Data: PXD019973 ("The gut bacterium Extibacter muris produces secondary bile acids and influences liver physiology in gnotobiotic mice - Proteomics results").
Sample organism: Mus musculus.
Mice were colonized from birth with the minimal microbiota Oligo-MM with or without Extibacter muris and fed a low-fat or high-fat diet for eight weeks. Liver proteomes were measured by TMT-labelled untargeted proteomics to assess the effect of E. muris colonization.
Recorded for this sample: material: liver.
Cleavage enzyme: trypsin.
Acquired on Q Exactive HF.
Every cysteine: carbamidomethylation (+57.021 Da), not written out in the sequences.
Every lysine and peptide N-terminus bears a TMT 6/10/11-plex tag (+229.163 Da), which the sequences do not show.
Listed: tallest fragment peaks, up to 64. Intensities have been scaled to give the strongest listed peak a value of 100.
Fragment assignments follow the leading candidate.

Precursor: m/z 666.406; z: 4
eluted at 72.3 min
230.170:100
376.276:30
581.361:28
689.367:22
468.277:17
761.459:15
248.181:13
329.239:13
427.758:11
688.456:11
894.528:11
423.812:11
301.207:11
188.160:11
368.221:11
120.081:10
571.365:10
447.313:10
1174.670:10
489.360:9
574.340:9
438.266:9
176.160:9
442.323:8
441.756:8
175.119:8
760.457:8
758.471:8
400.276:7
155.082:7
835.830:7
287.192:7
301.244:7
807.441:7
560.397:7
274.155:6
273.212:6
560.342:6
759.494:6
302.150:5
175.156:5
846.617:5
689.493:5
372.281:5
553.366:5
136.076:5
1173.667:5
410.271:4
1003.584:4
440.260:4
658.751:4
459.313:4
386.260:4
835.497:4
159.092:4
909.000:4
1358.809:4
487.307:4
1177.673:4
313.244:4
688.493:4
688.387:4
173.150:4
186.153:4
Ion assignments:
376.276: y1 +K
489.360: y2 +L
846.617: y3 +K
423.812: y3++
758.471: y9++
658.751: y11+++ +TK
287.192: b1 +G
400.276: b2 +L
487.307: b3 +S
574.340: b4 +S
689.367: b5 +D
688.387: b9++
909.000: b13++
372.281: a2
459.313: a3
230.170: whole tag
Peptide: GLSSDTKPMVNLDKLK
Posterior probability: 0.99
Matched intensity: 38% | Bonds covered: 10 of 15 | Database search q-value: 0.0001 | Source protein: SAP domain-containing ribonucleoprotein (Sarnp, Q9D1J3) | Taxon: Mus musculus | Residues whose order the peaks leave open: T6-K7, P8-M9, V10-D13